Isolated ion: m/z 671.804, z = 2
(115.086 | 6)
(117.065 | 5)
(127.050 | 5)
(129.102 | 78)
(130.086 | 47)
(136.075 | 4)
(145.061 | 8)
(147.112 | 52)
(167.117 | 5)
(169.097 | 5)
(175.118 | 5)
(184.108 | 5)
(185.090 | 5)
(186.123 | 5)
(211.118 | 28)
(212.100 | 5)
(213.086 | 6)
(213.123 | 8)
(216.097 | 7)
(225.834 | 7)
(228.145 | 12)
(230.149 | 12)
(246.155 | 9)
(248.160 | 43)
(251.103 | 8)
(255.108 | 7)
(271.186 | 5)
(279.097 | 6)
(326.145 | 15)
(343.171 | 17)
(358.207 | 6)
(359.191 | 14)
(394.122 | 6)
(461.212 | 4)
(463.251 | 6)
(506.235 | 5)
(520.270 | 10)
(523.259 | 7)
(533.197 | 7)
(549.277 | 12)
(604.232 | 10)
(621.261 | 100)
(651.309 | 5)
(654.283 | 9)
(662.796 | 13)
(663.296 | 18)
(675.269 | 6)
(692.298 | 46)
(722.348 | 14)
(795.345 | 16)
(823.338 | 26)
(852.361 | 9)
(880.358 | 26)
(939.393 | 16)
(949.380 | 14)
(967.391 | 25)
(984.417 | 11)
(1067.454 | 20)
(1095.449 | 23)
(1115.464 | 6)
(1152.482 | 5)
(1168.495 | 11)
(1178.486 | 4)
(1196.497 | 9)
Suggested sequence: ARDYDAMGSQTK
Confidence in the match: 0.99
Modified residues: none
Explained intensity: 86%
Backbone bonds with an ion: 10 of 11
From protein: RuvB-like 2 (RUVBL2, Q9Y230)
Species: Homo sapiens
Measured neutral mass: 1341.593 Da
Order taken from the database: A1-R2
Marked peaks:
m/z 621.261: b5
m/z 129.102: y1-H2O
m/z 147.112: y1
m/z 130.086: y1-NH3
m/z 692.298: b6
m/z 248.160: y2
m/z 211.118: b2-NH3
m/z 823.338: b7
m/z 880.358: b8
m/z 967.391: b9
m/z 1095.449: b10
m/z 1067.454: a10
m/z 663.296: precursor-NH3^2+
m/z 343.171: b3
m/z 795.345: a7
m/z 939.393: a9
m/z 326.145: b3-NH3
m/z 722.348: y7
m/z 949.380: b9-H2O
m/z 359.191: y3-NH3
m/z 662.796: precursor-H2O^2+
m/z 230.149: y2-H2O
m/z 228.145: b2
m/z 1168.495: a11
m/z 520.270: y5
m/z 604.232: b5-NH3
m/z 852.361: a8
m/z 1196.497: b11
m/z 145.061: internal GS
m/z 251.103: internal DY-CO
m/z 216.097: internal SQ
m/z 394.122: internal DYD
m/z 358.207: y3-H2O
m/z 463.251: y4
m/z 279.097: internal DY
m/z 675.269: b6-NH3
m/z 1115.464: y10
m/z 127.050: internal GS-H2O
m/z 117.065: internal GS-CO
m/z 506.235: b4
m/z 651.309: y6
m/z 1178.486: b11-H2O
m/z 136.075: Imm-Y

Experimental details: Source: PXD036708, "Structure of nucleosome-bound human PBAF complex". Organism(s): Homo sapiens. The sample: strain: Expi293F; material: purified recombinant PBAF complex bound to acetylated nucleosome; treatment: DSS cross-linking with ADP-BeF3. Proteolysis was carried out with trypsin. MS instrument: Q Exactive | fragmentation: HCD.